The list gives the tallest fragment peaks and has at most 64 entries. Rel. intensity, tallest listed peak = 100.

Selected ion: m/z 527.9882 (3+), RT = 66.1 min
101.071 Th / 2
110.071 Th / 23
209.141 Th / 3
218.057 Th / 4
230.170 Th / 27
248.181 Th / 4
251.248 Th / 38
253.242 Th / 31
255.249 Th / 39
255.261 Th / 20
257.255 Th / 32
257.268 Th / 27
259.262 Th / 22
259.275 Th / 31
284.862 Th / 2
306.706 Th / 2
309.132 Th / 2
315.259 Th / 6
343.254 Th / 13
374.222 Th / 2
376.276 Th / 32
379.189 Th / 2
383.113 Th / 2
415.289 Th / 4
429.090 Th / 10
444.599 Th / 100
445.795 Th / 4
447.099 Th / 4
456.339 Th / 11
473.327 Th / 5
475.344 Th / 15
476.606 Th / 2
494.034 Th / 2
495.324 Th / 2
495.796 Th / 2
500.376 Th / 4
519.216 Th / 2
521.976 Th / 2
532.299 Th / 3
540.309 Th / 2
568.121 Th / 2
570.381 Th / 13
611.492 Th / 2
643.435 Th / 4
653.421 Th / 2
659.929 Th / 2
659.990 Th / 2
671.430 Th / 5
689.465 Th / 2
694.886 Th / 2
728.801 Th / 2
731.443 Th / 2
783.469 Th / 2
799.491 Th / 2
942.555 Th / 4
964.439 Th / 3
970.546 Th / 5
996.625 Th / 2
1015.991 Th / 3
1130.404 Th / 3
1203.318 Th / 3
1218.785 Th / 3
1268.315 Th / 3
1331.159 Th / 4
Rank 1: [TMT6plex]-LINTQGNHVK[TMT6plex]
Confidence: confident, 99%
Modified residues: a TMT 6/10/11-plex tag on the N-terminus and a TMT 6/10/11-plex tag on K10 | Monoisotopic mass: 1580.9404 Da | Mass error: +1.5 ppm | Cleavages seen: 8 of 9 | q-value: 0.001 | Taxon: Cyprinodon variegatus | Neutral mass: 1580.943 Da | Stretches of unproven order: G6-N7
Assignments:
101.071 Th / 2 (imm Q)
110.071 Th / 23 (imm H)
209.141 Th / 3 (unknown)
218.057 Th / 4 (unknown)
230.170 Th / 27 (intact tag)
248.181 Th / 4 (unknown)
251.248 Th / 38 (unknown)
253.242 Th / 31 (unknown)
255.249 Th / 39 (unknown)
255.261 Th / 20 (unknown)
257.255 Th / 32 (unknown)
257.268 Th / 27 (unknown)
259.262 Th / 22 (unknown)
259.275 Th / 31 (unknown)
284.862 Th / 2 (unknown)
306.706 Th / 2 (y3++)
309.132 Th / 2 (int. GNH)
315.259 Th / 6 (a1)
343.254 Th / 13 (b1)
374.222 Th / 2 (unknown)
376.276 Th / 32 (y1)
379.189 Th / 2 (unknown)
383.113 Th / 2 (unknown)
415.289 Th / 4 (unknown)
429.090 Th / 10 (unknown)
444.599 Th / 100 (unknown)
445.795 Th / 4 (unknown)
447.099 Th / 4 (unknown)
456.339 Th / 11 (b2)
473.327 Th / 5 (unknown)
475.344 Th / 15 (y2)
476.606 Th / 2 (unknown)
494.034 Th / 2 (unknown)
495.324 Th / 2 (unknown)
495.796 Th / 2 (unknown)
500.376 Th / 4 (unknown)
519.216 Th / 2 (unknown)
521.976 Th / 2 (unknown)
532.299 Th / 3 (unknown)
540.309 Th / 2 (unknown)
568.121 Th / 2 (unknown)
570.381 Th / 13 (b3)
611.492 Th / 2 (unknown)
643.435 Th / 4 (a4)
653.421 Th / 2 (b4-H2O)
659.929 Th / 2 (unknown)
659.990 Th / 2 (unknown)
671.430 Th / 5 (b4)
689.465 Th / 2 (unknown)
694.886 Th / 2 (unknown)
728.801 Th / 2 (unknown)
731.443 Th / 2 (unknown)
783.469 Th / 2 (y5)
799.491 Th / 2 (b5)
942.555 Th / 4 (a7)
964.439 Th / 3 (unknown)
970.546 Th / 5 (b7)
996.625 Th / 2 (unknown)
1015.991 Th / 3 (unknown)
1130.404 Th / 3 (unknown)
1203.318 Th / 3 (unknown)
1218.785 Th / 3 (unknown)
1268.315 Th / 3 (unknown)
1331.159 Th / 4 (unknown)

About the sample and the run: Sample organism: Cyprinodon variegatus. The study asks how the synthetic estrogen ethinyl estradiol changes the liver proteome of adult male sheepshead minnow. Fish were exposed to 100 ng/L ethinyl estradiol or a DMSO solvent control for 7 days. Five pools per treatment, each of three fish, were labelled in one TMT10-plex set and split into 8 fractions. Proteolytic enzyme: trypsin. Spectra were acquired on LTQ Orbitrap Elite.